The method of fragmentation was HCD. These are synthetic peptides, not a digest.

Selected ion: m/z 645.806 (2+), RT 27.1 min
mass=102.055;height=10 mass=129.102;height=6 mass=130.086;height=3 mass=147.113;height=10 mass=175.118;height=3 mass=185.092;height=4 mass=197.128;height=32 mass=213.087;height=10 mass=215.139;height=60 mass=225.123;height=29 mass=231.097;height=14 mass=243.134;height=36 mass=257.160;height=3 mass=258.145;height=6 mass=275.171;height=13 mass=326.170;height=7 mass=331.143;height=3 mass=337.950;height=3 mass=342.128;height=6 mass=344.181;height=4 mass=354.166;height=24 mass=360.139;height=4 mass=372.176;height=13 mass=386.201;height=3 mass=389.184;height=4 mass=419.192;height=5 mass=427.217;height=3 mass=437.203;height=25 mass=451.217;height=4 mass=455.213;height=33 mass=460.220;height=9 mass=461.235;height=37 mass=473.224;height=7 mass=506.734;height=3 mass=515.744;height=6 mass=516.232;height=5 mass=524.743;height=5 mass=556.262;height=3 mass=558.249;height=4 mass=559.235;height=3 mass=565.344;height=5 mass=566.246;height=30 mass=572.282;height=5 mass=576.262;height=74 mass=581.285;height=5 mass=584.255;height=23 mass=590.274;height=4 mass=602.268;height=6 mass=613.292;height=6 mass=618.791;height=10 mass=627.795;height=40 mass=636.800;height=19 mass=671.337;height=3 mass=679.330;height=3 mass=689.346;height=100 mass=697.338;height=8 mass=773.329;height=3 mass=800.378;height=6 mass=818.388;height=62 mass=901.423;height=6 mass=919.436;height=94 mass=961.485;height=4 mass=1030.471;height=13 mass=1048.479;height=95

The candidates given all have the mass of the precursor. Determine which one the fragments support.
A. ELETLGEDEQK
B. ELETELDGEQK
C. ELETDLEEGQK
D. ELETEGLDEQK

B, ELETELDGEQK. Series b and y, matched ions: 11 for A, 15 for B, 13 for C and 13 for D.

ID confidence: confident, 99%
Ions assigned:
147.113	y1+
275.171	y2+
461.235	y4+
576.262	y5+
689.346	y6+
818.388	y7+
919.436	y8+
460.220	y8++
1048.479	y9+
524.743	y9++
581.285	y10++
243.134	b2+
372.176	b3+
473.224	b4+
602.268	b5+
129.102	y1-H2O+
130.086	y1-NH3+
257.160	y2-H2O+
258.145	y2-NH3+
386.201	y3-H2O+
558.249	y5-H2O+
559.235	y5-NH3+
671.337	y6-H2O+
800.378	y7-H2O+
901.423	y8-H2O+
451.217	y8-H2O++
1030.471	y9-H2O+
516.232	y9-NH3++
572.282	y10-H2O++
225.123	b2-H2O+
354.166	b3-H2O+
455.213	b4-H2O+
584.255	b5-H2O+
697.338	b6-H2O+
102.055	a1+
215.139	a2+
344.181	a3+
636.800	precursor-H2O++
213.087	int(ET-H2O)
231.097	int(ET)
342.128	int(ETE-H2O)
360.139	int(ETE)